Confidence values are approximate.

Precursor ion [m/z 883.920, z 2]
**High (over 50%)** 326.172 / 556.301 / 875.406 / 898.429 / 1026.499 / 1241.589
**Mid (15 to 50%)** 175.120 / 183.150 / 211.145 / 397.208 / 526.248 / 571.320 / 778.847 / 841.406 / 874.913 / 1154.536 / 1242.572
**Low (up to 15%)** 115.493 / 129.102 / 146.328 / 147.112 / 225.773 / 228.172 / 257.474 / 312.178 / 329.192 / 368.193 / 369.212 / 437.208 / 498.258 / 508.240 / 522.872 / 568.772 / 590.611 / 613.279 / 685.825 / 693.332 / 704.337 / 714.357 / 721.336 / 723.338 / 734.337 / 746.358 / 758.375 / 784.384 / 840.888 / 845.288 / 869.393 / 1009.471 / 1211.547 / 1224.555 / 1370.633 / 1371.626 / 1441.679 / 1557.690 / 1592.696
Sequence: PLDAESQQGGGGNPFHR
Chance of being right: 99%
Molecular formula: C74H111N25O26
Theoretical neutral mass: 1765.8132 Da
Matched intensity: 80%
Protein match: DnaJ homolog subfamily C member 3 (DNAJC3, Q13217)
Species: Homo sapiens
Neutral mass: 1765.825 Da
Identified fragments: 175.120 y1, 312.178 y2, 556.301 y4, 784.384 y7, 841.406 y8, 898.429 y9, 1026.499 y10, 1154.536 y11, 1241.589 y12, 1370.633 y13, 685.825 y13(2+), 1441.679 y14, 721.336 y14(2+), 778.847 y15(2+), 211.145 b2, 326.172 b3, 397.208 b4, 526.248 b5, 613.279 b6, 869.393 b8, 1211.547 b13, 1592.696 b16, 1009.471 y10-17, 1224.555 y12-17, 508.240 b5-18, 723.338 b7-18, 183.150 a2, 369.212 a4, 498.258 a5, 874.913 prec-18(2+), 875.406 prec-17(2+), 1371.626 y13 iso1

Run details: The sample analysed here came from Homo sapiens. Method used for fragmentation: HCD.